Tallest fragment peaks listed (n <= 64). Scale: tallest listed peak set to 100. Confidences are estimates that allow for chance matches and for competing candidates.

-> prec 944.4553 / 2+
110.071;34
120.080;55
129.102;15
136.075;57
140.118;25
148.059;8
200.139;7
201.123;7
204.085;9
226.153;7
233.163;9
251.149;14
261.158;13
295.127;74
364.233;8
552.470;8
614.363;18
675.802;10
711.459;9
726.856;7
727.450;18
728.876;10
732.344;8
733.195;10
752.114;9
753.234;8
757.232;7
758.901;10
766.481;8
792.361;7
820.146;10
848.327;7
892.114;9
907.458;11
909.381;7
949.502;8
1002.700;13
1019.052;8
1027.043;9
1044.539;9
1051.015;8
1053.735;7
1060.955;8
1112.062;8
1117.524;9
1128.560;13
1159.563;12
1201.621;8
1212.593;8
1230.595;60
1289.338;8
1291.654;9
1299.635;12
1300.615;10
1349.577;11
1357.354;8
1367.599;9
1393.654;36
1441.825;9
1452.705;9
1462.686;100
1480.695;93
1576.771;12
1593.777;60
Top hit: IPKQFISDDDAYSIFE, probability 99%
Elemental formula: C87H126N18O29
Calculated mass: 1886.8938 Da
Matched intensity: 61%
Bond coverage: 9 of 15
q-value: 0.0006
Source protein: Pregnancy zone protein (LOC506828, F1MJK3)
Taxon: Bos taurus
Annotated peaks:
mz,ion
148.06,y1 +E
295.13,y2 +F
614.36,b5
727.45,b6 +I
1044.54,b9 +SDD
1159.56,b10 +D
1230.60,b11 +A
1393.65,b12 +Y
1480.70,b13 +S
1593.78,b14 +I
1212.59,b11-H2O
1462.69,b13-H2O
732.34,b13-NH3²⁺
1576.77,b14-NH3
1452.71,a13
201.12,int. IS
226.15,int. PK
233.16,int. FI-CO
261.16,int. FI
120.08,imm. F
136.08,imm. Y

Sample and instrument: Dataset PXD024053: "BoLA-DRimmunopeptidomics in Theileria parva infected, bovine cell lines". Origin (species): Bos taurus. Measurement was carried out with no protease digestion.